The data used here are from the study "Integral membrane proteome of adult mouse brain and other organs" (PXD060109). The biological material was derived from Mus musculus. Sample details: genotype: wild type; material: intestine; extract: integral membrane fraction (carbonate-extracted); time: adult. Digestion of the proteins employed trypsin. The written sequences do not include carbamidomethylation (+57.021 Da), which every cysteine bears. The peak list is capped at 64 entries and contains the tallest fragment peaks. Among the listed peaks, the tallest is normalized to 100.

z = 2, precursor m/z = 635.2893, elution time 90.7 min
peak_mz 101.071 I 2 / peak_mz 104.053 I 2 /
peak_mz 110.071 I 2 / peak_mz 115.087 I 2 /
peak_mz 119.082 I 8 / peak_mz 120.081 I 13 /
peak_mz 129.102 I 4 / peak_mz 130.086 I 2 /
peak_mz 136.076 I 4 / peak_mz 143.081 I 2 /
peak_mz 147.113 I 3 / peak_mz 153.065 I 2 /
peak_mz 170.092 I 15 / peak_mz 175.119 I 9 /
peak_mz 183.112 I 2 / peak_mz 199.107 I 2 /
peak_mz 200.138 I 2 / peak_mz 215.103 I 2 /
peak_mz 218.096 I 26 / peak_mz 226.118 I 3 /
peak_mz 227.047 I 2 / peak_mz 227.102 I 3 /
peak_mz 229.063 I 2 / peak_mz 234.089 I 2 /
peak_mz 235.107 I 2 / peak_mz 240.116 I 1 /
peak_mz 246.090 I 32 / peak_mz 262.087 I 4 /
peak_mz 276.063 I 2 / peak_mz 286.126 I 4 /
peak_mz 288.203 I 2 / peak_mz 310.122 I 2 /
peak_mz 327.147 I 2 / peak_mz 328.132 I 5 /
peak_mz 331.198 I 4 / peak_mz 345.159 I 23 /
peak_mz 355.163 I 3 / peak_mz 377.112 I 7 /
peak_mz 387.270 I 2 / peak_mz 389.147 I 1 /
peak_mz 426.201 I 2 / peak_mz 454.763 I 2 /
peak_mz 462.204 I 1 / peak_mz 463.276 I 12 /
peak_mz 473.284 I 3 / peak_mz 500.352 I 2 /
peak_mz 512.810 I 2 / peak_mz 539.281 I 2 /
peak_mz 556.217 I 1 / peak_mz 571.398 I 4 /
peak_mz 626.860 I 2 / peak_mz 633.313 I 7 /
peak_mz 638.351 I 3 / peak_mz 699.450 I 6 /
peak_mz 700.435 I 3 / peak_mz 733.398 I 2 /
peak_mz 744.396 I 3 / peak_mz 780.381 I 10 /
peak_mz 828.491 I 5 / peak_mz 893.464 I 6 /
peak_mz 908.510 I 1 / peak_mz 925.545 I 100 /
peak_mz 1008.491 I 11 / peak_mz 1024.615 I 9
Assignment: TCDLFCGLQR
Probability correct: 0.99
Formula: C52H84N16O17S2 | Precursor mass error: -0.1 ppm | Share of listed intensity explained: 18% | Bonds covered: 6 of 9 | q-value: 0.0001 | Protein: Solute carrier family 5 member 4A (Slc5a4a, Q9ET37) | Protein's organism: Mus musculus
Assigned peaks: y1 = 175.119 | y4 = 473.284 | y5 = 633.313 | y6 = 780.381 | y7 = 893.464 | y8 = 1008.491 | b2 = 262.087 | b3 = 377.112 | a2 = 234.089 | immonium Q = 101.071 | immonium F = 120.081